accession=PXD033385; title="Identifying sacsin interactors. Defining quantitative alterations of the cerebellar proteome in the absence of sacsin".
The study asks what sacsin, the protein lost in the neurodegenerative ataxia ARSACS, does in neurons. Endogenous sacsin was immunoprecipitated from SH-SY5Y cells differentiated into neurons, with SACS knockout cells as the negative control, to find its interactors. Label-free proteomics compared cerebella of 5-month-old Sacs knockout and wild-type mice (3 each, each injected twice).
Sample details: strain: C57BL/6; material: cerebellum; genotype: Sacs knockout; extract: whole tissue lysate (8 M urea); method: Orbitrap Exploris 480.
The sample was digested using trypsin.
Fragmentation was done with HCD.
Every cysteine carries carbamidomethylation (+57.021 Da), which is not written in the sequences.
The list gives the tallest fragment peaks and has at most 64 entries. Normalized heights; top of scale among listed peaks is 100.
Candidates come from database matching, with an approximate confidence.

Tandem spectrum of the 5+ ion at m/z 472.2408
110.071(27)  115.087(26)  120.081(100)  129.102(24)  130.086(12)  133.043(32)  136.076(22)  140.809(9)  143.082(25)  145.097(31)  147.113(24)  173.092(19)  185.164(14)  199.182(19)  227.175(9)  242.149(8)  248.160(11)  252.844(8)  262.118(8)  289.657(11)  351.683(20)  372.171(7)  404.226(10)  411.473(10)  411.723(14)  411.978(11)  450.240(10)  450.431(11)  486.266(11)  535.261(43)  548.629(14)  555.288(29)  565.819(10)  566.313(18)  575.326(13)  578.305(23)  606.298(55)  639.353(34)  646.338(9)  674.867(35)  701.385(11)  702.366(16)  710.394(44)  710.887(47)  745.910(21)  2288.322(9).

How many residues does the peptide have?
Its length is 21 residues.

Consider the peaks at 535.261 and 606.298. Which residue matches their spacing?
For a gap of 71.037, the match is alanine (A), with residue mass 71.037.

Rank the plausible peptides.
YRSAGACTAAAFLREFVTHTK
Probability: 0.99
Competing matches: none

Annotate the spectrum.
110.071 [imm. H] | 115.087 [AA-CO internal] | 120.081 [imm. F] | 129.102 [y1-H2O] | 130.086 [y1-NH3] | 133.043 [imm. C(cam)] | 136.076 [imm. Y] | 143.082 [AA internal] | 145.097 [TA-CO internal] | 147.113 [y1] | 173.092 [TA internal] | 248.160 [y2] | 486.266 [y4] | 535.261 [b5] | 565.819 [y9(2+)] | 578.305 [a6] | 606.298 [b6] | 639.353 [y10(2+)] | 674.867 [y11(2+)] | 701.385 [y12-H2O(2+)] | 710.394 [y12(2+)] | 745.910 [y13(2+)]

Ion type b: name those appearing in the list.
b5 and b6.

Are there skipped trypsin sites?
Cleavage did not occur after R2 and R14; the total is 2.

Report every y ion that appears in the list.
y1, y2, y4, y9, y10, y11, y12 and y13.

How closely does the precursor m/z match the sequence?
The mass error is -3.0 ppm, as the calculated m/z is 472.2422.